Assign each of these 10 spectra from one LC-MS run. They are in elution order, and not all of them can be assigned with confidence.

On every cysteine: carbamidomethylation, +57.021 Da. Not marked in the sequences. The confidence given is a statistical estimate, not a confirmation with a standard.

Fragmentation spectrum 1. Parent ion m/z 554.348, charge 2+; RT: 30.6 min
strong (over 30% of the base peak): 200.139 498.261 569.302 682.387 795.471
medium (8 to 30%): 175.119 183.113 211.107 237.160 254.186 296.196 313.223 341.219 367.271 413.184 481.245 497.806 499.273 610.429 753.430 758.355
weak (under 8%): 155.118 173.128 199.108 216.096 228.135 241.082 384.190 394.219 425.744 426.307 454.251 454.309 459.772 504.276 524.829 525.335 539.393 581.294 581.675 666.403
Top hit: KIAILGFAFK [85%] or something unlisted [15%]
Modified residues: none; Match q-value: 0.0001; Species: Mus musculus; Precursor neutral mass: 1106.681 Da
Matched peaks: 569.302 y5, 682.387 y6, 795.471 y7, 313.223 b3, 426.307 b4, 539.393 b5, 296.196 b3-NH3

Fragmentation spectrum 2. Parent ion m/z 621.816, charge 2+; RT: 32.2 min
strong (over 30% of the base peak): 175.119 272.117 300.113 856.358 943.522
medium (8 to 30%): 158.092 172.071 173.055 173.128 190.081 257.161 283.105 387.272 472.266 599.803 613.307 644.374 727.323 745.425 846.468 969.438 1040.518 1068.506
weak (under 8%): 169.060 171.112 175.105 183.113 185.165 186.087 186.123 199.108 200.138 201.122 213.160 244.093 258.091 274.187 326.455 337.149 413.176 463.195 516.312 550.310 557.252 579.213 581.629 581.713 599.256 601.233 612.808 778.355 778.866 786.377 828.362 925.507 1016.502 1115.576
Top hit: VTEGQDPELVR [80%] or something unlisted [20%]
Precursor neutral mass: 1241.617 Da
Matched peaks: 175.119 y1, 274.187 y2, 387.272 y3, 516.312 y4, 201.122 b2, 727.323 b7, 856.358 b8, 969.438 b9, 1068.506 b10, 158.092 y1-NH3, 257.161 y2-NH3, 183.113 b2-H2O, 173.128 a2, 1040.518 a10, 612.808 p-H2O^2+, 613.307 p-NH3^2+

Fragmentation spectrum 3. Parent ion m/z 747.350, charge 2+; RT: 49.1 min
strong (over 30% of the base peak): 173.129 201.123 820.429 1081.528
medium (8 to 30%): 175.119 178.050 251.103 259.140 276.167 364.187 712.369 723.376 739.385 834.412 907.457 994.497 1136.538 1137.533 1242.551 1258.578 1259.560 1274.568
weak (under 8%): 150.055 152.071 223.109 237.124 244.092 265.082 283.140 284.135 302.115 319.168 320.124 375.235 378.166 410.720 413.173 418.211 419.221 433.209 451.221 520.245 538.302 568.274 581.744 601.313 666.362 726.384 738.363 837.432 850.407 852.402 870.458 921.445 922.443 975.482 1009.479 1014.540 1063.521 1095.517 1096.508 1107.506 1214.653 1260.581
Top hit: AFGHSSSLTYHMR [90%]
Modified residues: none; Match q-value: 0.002; Species: Mus musculus; Precursor neutral mass: 1492.685 Da
Matched peaks: 175.119 y1, 820.429 y6, 410.720 y6^2+, 907.457 y7, 994.497 y8, 1081.528 y9, 1063.521 y9-H2O, 1258.578 y11-NH3, 738.363 p-H2O^2+

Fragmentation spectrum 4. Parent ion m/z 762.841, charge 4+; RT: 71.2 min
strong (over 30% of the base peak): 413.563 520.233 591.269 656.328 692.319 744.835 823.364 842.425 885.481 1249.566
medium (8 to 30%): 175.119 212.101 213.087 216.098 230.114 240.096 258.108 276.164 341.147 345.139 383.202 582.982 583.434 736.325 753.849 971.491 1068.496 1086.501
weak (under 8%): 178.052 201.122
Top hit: SQEM[+15.9949]VHLVNKEPSETPDQCMTADETR [90%]
Modified residues: oxidation on M4; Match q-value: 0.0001; Species: Mus musculus; Precursor neutral mass: 3047.335 Da
Matched peaks: 175.119 y1, 276.164 y2, 520.233 y4, 591.269 y5, 692.319 y6, 823.364 y7, 216.098 b2, 345.139 b3, 656.328 b11^2+, 213.087 internal PD, 230.114 internal QE-CO, 240.096 internal QE-H2O, 258.108 internal QE, 341.147 internal PDQ

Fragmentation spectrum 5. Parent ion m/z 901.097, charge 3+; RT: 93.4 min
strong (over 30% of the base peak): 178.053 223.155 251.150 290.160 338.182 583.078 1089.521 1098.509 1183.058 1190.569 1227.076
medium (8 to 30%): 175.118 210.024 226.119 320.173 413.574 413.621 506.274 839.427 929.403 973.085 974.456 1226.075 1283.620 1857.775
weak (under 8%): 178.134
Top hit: HLSPAPQLGPSSDSHTSYYSESVVR [90%]
Modified residues: none; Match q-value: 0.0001; Precursor neutral mass: 2700.269 Da
Matched peaks: 175.118 y1, 839.427 y7, 1089.521 y9, 1190.569 y10, 1098.509 y20^2+, 1226.075 y23^2+, 251.150 b2, 338.182 b3, 506.274 b5, 320.173 b3-H2O, 223.155 a2, 226.119 internal PQ

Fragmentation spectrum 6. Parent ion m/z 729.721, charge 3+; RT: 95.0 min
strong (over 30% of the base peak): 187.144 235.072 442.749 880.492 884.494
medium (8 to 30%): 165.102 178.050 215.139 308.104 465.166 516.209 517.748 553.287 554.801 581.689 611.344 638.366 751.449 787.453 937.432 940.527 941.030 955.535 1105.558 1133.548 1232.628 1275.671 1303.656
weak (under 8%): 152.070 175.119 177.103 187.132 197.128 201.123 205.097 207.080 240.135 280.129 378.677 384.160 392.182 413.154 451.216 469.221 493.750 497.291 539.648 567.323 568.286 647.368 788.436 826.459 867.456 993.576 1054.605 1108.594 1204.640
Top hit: FCGTFRPAPVVAPGNQVTLR [90%]
Modified residues: only the fixed ones; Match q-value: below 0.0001; Species: Mus musculus; Precursor neutral mass: 2186.141 Da
Matched peaks: 175.119 y1, 787.453 y7, 884.494 y8, 442.749 y8^2+, 955.535 y9, 1054.605 y10, 940.527 y18^2+, 308.104 b2, 937.432 b8, 469.221 b8^2+, 517.748 b9^2+, 1133.548 b10, 1232.628 b11, 1303.656 b12, 867.456 y8-NH3, 1105.558 a10, 1275.671 a12, 941.030 y18^2+ isotope

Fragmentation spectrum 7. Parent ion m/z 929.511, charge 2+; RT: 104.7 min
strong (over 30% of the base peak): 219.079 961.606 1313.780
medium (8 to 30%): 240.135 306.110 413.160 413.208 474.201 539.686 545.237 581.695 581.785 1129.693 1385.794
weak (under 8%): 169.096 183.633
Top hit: M[+15.9949]ASPAAPSPAPPPISPIIK [90%]
Modified residues: oxidation on M1; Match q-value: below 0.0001; Species: Mus musculus; Precursor neutral mass: 1857.007 Da
Matched peaks: 961.606 y9, 1129.693 y11, 1313.780 y13, 219.079 b2, 306.110 b3, 474.201 b5, 545.237 b6, 169.096 internal PA, 240.135 internal PAA

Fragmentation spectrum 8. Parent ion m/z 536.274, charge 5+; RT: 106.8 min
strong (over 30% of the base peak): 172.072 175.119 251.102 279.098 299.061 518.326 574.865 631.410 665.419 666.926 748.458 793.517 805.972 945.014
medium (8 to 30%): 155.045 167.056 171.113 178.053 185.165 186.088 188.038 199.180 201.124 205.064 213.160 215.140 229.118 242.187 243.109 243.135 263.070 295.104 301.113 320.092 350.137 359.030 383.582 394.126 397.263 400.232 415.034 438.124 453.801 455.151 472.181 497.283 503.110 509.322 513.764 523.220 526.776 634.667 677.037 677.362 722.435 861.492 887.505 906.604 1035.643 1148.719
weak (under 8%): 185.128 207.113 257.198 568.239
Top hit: GNANDIGM[+15.9949]DYDYALLELKKPHKR [99%]
Modified residues: oxidation on M8; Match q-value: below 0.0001; Species: Mus musculus; Precursor neutral mass: 2676.334 Da
Matched peaks: 175.119 y1, 665.419 y5, 793.517 y6, 397.263 y6^2+, 906.604 y7, 453.801 y7^2+, 1035.643 y8, 518.326 y8^2+, 1148.719 y9, 574.865 y9^2+, 383.582 y9^3+, 631.410 y10^2+, 666.926 y11^2+, 748.458 y12^2+, 805.972 y13^2+, 887.505 y14^2+, 945.014 y15^2+, 172.072 b2, 243.109 b3, 472.181 b5, 509.322 y8-H2O^2+, 155.045 b2-NH3, 455.151 b5-NH3, 568.239 b6-NH3, 171.113 internal IG, 185.128 internal AL, 186.088 internal NA, 201.124 internal DI-CO, 205.064 internal GM[+15.9949], 215.140 internal LE-CO, 229.118 internal DI, 242.187 internal LK, 243.135 internal LE, 251.102 internal DY-CO, 257.198 internal KK, 263.070 internal M[+15.9949]D, 279.098 internal DY, 301.113 internal AND, 320.092 internal GM[+15.9949]D, 350.137 internal DYA, 394.126 internal DYD

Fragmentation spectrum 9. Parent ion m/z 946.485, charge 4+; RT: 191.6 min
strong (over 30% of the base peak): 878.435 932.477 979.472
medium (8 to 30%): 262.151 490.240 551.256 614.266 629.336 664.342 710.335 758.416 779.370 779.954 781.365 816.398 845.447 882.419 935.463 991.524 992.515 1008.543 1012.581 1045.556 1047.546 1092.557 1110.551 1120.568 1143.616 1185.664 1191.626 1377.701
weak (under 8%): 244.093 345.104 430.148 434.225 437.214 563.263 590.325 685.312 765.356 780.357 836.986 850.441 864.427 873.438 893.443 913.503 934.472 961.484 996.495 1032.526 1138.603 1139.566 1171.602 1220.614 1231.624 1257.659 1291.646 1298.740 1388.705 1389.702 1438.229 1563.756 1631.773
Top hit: LGTIRPSSTVMNMNEIYTVLGQGEVLPTAFEASEK [90%]
Modified residues: none; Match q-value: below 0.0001; Species: Mus musculus; Precursor neutral mass: 3781.911 Da
Matched peaks: 434.225 y4, 563.263 y5, 710.335 y6, 781.365 y7, 882.419 y8, 979.472 y9, 490.240 y9^2+, 1092.557 y10, 1191.626 y11, 1377.701 y13, 913.503 b9, 1012.581 b10, 1143.616 b11, 1257.659 b12, 629.336 b12^2+, 1388.705 b13, 1631.773 b15, 816.398 b15^2+, 864.427 b16-NH3^2+, 244.093 internal NE, 1389.702 b13 isotope

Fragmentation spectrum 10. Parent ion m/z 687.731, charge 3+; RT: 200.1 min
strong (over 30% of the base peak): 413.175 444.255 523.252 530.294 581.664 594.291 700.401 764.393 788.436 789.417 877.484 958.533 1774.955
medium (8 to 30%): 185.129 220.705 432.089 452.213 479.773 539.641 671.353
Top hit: IAAQGFTVVAILLGLAASAM[+15.9949]K [90%]
Modified residues: oxidation on M20; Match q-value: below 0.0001; Species: Mus musculus; Precursor neutral mass: 2060.171 Da
Matched peaks: 452.213 y4, 523.252 y5, 594.291 y6, 764.393 y8, 877.484 y9, 185.129 b2, 788.436 b8, 958.533 b10, 530.294 y6-CH4SO, 700.401 y8-CH4SO, 671.353 b7-H2O

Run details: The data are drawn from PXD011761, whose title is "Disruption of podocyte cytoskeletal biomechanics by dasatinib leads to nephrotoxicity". Sample: Mus musculus. The sample: strain: conditionally immortalized mouse podocyte line; material: differentiated podocytes (cultured cells); treatment: dasatinib; dose: 2 µM; time: 1 h treatment; extract: phosphotyrosine immunoprecipitation, in-gel trypsin digest. Digestion: trypsin. Instrument = Q Exactive.